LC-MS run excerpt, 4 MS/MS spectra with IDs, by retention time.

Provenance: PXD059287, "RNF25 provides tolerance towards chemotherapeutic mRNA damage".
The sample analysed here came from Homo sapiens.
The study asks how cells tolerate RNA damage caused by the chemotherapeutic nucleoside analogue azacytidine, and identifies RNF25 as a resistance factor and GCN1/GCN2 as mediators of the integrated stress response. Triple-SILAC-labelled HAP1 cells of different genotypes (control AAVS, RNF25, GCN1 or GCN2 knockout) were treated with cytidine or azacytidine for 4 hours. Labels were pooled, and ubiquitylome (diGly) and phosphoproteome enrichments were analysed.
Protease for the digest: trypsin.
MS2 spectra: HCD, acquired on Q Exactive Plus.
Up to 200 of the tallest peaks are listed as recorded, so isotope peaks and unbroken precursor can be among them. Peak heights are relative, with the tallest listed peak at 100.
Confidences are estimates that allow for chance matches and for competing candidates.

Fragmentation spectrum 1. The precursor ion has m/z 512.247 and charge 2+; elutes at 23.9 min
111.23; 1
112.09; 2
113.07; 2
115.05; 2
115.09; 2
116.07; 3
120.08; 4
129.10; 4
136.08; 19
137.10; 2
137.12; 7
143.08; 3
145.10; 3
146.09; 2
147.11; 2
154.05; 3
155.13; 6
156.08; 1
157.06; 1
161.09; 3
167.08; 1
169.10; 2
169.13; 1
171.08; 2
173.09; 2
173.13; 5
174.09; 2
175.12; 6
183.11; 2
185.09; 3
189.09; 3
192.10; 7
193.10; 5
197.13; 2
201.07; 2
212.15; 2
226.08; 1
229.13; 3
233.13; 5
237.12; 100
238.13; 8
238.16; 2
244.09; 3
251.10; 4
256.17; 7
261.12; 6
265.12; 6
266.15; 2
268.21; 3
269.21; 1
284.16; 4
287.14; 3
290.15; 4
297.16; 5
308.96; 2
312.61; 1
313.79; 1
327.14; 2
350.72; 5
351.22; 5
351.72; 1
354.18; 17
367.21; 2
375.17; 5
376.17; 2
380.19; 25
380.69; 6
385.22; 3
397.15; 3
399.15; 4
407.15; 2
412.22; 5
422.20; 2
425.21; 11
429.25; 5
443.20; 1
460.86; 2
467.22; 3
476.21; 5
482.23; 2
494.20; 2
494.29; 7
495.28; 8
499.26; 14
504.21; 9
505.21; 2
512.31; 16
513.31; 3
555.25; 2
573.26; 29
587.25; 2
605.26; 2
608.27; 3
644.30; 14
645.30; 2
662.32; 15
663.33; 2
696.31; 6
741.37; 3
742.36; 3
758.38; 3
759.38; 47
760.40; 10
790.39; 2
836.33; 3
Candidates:
1) TYPYNETK[Label:13C(6)15N(2)], 99%
Calculated mass: 1022.4800 Da; Organism: Homo sapiens; Observed mass: 1022.479 Da
Fragment ions: 237.12 [a2], 759.38 [y6], 380.19 [y6^2], 136.08 [imm. Y], 662.32 [y5], 499.26 [y4], 504.21 [internal-PYNE], 238.13 [a2+i], 256.17 [y2], 137.12 [y1-H2O], 261.12 [internal-YP], 265.12 [b2], 155.13 [y1], 380.69 [y6^2+i], 375.17 [internal-PYN], 233.13 [internal-YP-CO], 244.09 [internal-NE], 742.36 [y6-NH3], 385.22 [y3], 741.37 [y6-H2O], 367.21 [y3-H2O], 663.33 [y5+i], 505.21 [internal-PYNE+i], 482.23 [y4-NH3], 376.17 [internal-PYN+i], 226.08 [internal-NE-H2O]

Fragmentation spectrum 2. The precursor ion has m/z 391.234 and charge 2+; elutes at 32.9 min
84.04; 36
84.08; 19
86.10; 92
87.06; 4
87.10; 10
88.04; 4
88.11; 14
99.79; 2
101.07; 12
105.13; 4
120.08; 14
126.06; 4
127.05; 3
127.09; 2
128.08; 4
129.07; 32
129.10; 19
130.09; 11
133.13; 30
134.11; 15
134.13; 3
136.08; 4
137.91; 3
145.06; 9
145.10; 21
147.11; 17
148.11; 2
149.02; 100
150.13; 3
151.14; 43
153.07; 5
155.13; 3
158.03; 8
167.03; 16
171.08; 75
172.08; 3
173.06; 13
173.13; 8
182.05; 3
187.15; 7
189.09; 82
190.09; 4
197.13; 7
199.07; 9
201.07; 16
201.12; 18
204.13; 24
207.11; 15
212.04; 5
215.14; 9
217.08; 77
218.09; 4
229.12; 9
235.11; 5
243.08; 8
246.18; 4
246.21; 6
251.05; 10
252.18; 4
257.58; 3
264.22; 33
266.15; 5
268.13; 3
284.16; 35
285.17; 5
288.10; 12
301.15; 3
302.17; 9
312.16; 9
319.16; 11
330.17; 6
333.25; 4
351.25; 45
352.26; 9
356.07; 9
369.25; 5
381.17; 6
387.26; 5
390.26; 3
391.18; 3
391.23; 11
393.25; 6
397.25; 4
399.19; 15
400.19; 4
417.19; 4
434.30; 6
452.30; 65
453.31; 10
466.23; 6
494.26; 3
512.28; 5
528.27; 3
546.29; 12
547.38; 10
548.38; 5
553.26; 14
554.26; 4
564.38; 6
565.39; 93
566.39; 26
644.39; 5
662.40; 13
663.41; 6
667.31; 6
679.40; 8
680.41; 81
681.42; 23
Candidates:
1) TDLTSLK[Label:2H(4)], 99%
Calculated mass: 780.4531 Da; Organism: Homo sapiens; Observed mass: 780.453 Da
Fragment ions: 565.39 [y5], 86.10 [imm. L/I], 189.09 [a2], 680.41 [y6], 217.08 [b2], 452.30 [y4], 351.25 [y3], 151.14 [y1], 264.22 [y2], 133.13 [y1-H2O], 566.39 [y5+i], 681.42 [y6+i], 201.12 [internal-SL], 134.11 [y1-NH3], 662.40 [y6-H2O], 391.23 [prec^2], 547.38 [y5-H2O], 453.31 [y4+i], 87.10 [imm. L/I+i], 229.12 [internal-DL], 215.14 [internal-LT], 352.26 [y3+i], 302.17 [a3], 312.16 [b3-H2O], 199.07 [b2-H2O], 173.13 [internal-SL-CO], 187.15 [internal-LT-CO], 197.13 [internal-LT-H2O], 434.30 [y4-H2O], 330.17 [b3], 246.21 [y2-H2O], 663.41 [y6-H2O+i], 548.38 [y5-H2O+i], 88.04 [imm. D], 218.09 [b2+i], 190.09 [a2+i], 333.25 [y3-H2O], 134.13 [y1-H2O+i]

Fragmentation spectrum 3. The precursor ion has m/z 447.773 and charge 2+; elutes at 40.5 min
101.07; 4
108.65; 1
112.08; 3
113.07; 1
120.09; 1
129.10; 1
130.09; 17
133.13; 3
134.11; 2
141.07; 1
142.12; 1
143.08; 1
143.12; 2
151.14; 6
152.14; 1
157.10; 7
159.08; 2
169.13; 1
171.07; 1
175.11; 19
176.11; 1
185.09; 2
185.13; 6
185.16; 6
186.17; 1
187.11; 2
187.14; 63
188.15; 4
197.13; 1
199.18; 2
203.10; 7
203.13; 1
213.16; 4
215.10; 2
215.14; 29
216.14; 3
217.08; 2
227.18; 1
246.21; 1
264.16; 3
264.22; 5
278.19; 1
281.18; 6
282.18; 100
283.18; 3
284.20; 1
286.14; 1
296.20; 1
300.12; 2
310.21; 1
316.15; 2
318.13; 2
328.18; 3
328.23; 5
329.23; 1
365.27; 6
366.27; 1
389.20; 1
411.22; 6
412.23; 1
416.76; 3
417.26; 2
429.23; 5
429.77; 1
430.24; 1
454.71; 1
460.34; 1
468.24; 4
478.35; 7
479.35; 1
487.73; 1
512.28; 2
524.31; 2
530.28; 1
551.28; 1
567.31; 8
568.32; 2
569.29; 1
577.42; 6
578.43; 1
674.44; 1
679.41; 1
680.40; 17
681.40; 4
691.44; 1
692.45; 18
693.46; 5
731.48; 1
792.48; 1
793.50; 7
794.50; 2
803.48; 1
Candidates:
1) TTDVLTIK[Label:2H(4)], 90%
Calculated mass: 893.5372 Da; Organism: Homo sapiens; Observed mass: 893.531 Da
Fragment ions: 175.11 [a2], 692.45 [y6], 203.10 [b2], 793.50 [y7], 478.35 [y4], 577.42 [y5], 151.14 [y1], 365.27 [y3], 264.22 [y2], 693.46 [y6+i], 429.23 [internal-TDVL], 133.13 [y1-H2O], 328.18 [internal-DVL], 185.09 [b2-H2O], 794.50 [y7+i], 134.11 [y1-NH3], 318.13 [b3], 512.28 [b5-H2O], 300.12 [b3-H2O], 316.15 [internal-TDV], 366.27 [y3+i], 578.43 [y5+i], 674.44 [y6-H2O], 176.11 [a2+i], 246.21 [y2-H2O], 530.28 [b5], 479.35 [y4+i], 460.34 [y4-H2O], 430.24 [internal-TDVL+i], 152.14 [y1+i]

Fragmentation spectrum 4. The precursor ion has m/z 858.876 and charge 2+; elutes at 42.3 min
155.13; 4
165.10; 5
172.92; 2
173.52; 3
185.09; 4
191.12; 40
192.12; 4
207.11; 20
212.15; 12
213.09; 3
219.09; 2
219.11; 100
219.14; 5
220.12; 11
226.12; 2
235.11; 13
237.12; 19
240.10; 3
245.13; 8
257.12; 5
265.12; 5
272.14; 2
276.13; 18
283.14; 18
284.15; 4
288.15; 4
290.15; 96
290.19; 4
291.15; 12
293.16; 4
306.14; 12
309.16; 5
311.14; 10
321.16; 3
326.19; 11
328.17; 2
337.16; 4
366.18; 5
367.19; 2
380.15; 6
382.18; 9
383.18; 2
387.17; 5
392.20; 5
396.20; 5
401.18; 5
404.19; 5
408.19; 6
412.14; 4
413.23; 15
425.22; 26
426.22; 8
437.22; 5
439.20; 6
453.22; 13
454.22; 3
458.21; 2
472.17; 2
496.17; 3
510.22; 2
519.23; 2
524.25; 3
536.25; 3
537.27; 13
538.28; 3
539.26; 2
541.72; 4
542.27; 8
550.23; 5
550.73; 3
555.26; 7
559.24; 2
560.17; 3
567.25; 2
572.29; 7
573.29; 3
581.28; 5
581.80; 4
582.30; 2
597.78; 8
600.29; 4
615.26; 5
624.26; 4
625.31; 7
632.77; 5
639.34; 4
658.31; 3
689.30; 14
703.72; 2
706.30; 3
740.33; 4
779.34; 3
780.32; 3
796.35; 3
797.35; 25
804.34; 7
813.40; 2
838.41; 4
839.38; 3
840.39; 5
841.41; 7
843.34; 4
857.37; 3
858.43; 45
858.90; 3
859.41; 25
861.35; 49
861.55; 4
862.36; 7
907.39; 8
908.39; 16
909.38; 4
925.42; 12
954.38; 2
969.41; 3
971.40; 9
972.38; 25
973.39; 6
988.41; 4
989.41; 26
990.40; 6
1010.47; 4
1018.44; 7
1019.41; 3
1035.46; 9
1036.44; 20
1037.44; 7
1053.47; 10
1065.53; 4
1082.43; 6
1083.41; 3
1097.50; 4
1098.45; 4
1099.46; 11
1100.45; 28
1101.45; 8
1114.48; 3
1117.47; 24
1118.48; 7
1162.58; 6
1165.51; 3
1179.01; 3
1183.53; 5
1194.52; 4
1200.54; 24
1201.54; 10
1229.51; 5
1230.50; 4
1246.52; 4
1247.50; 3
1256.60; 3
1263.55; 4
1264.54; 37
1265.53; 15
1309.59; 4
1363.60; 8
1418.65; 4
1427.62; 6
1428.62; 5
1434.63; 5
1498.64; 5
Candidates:
1) FAAYFQQGDM[Oxidation]ESNGK[Label:13C(6)15N(2)], 99%
Calculated mass: 1715.7341 Da; Organism: Homo sapiens; Observed mass: 1715.737 Da
Fragment ions: 219.11 [b2], 290.15 [b3], 861.35 [y8], 191.12 [a2], 1264.54 [y11], 1100.45 [y10-NH3], 425.22 [a4], 989.41 [y9], 797.35 [y8-CH4SO], 972.38 [y9-NH3], 1200.54 [y11-CH4SO], 1117.47 [y10], 207.11 [internal-AY-CO], 276.13 [internal-FQ], 283.14 [internal-YF-CO], 413.23 [y4], 1265.53 [y11+i], 689.30 [y6], 235.11 [internal-AY], 453.22 [b4], 291.15 [b3+i], 306.14 [internal-AAY], 212.15 [y2], 326.19 [y3], 1099.46 [y10-H2O], 220.12 [b2+i], 311.14 [internal-YF], 1053.47 [y10-CH4SO], 1201.54 [y11-CH4SO+i], 382.18 [internal-AYF], 971.40 [y9-H2O], 1101.45 [y10-NH3+i], 426.22 [a4+i], 1363.60 [y12-CH4SO], 542.27 [y5], 804.34 [y7], 862.36 [y8+i], 625.31 [y6-CH4SO], 1118.48 [y10+i], 973.39 [y9-NH3+i], 1427.62 [y12], 439.20 [internal-YFQ], 632.77 [y11^2], 404.19 [internal-FQQ], 396.20 [y4-NH3], 550.23 [y10-H2O^2], 257.12 [internal-QQ], 1434.63 [y13-CH4SO], 1498.64 [y13], 1428.62 [y12+i], 309.16 [y3-NH3], 192.12 [a2+i], 843.34 [y8-H2O], 624.26 [y11-NH3^2], 1246.52 [y11-H2O], 740.33 [y7-CH4SO], 155.13 [y1], 284.15 [internal-YF-CO+i], 550.73 [y10-H2O^2+i], 454.22 [b4+i], 1247.50 [y11-NH3], 524.25 [y5-H2O], 839.38 [b7-NH3], 559.24 [y10^2], 383.18 [internal-AYF+i], 272.14 [b3-H2O]